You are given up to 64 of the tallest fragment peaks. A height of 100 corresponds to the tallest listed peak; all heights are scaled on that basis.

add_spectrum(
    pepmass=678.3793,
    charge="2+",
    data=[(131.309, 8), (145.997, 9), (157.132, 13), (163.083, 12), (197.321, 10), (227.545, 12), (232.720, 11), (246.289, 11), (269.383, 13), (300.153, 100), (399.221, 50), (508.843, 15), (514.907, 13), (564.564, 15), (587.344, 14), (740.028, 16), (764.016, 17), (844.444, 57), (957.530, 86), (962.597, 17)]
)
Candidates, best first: {"ALDVIQELGLER": "90%"}
Mods: none
Mass error: -1.2 ppm
Bond coverage: 4 of 11
Precursor neutral mass: 1354.744 Da
Residues whose order the peaks leave open: A1-D3, Q6-E7, L8-R12
Fragment assignments: 300.153 (b3), 957.530 (y8), 844.444 (y7), 399.221 (b4), 587.344 (y5), 157.132 (a2)

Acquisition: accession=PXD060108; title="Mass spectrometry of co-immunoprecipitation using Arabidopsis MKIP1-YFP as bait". The sample is from Arabidopsis thaliana. Co-immunoprecipitation with anti-YFP beads coupled to shotgun proteomics was used to identify proteins bound to the plastid protein MKIP1 in Arabidopsis lines expressing MKIP1-YFP, with untransformed wild-type (Col-0) plants as controls. Three independent experiments with multiple replicate plants were analysed separately. The sample: strain: Col-0; extract: anti-YFP co-immunoprecipitate. Enzymatic digestion was performed using trypsin. Acquired on Q Exactive. Multiply charged fragments may be listed at their singly charged m/z, since the data were charge-deconvoluted.